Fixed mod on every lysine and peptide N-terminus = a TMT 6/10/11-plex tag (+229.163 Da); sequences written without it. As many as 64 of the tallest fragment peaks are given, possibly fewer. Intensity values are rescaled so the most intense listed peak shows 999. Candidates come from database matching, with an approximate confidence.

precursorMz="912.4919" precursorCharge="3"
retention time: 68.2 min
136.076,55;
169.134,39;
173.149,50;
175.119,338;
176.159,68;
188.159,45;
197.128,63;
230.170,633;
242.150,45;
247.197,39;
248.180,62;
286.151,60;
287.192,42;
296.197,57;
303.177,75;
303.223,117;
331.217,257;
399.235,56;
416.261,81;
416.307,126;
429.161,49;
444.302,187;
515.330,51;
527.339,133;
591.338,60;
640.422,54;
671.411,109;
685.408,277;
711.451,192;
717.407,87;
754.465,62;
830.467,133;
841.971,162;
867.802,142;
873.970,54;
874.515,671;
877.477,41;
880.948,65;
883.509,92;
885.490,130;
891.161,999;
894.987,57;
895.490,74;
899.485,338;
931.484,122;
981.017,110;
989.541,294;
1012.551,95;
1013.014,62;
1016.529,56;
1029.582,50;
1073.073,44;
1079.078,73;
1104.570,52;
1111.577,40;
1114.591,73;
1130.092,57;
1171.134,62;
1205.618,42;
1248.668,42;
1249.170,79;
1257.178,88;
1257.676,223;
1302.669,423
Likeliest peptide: TLM[Oxidation]LNEEKPTDDYPVVLQR (secure)
Elemental formula: C115[13C]8H201N27[15N]2O38S; Mass error: -2.9 ppm; Explained intensity: 75%; Bonds covered: 16 of 18; Organism: Equus caballus; Precursor neutral mass: 2734.454 Da; Order not shown by the fragments: N5-E6, P14-V15
Assignments: 136.076 [imm. Y], 169.134 [int. PV-CO], 175.119 [y1], 197.128 [int. PV], 230.170 [tag ion], 242.150 [int. LQ], 286.151 [y2-NH3], 296.197 [int. PVV], 303.177 [y2], 303.223 [a1], 331.217 [b1], 399.235 [y3-NH3], 416.261 [y3], 416.307 [a2], 429.161 [int. PTDD], 444.302 [b2], 515.330 [y4], 527.339 [b3-CH4SO], 591.338 [b3], 640.422 [b4-CH4SO], 685.408 [int. EKPT], 711.451 [y6], 717.407 [b8(2+)], 754.465 [b5-CH4SO], 830.467 [y12(2+)], 873.970 [b11(2+)], 874.515 [y7], 883.509 [b6-CH4SO], 891.161 [precursor-CH4SO(3+)], 894.987 [y13(2+)], 895.490 [y13(2+) iso1], 931.484 [b12(2+)], 989.541 [y8], 1012.551 [b7-CH4SO], 1013.014 [b13(2+)], 1016.529 [y15(2+)], 1073.073 [y16(2+)], 1104.570 [y9], 1205.618 [y10], 1302.669 [y11]

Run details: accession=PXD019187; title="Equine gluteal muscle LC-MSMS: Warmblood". The sample was sourced from Equus caballus. Sample details: strain: Warmblood; material: gluteus medius muscle; mixed groups: myofibrillar myopathy and control horses in one TMT10 set; extract: RIPA buffer protein extract, tryptic peptides. Proteins were proteolysed with trypsin. Mass spectrometer used: Q Exactive HF.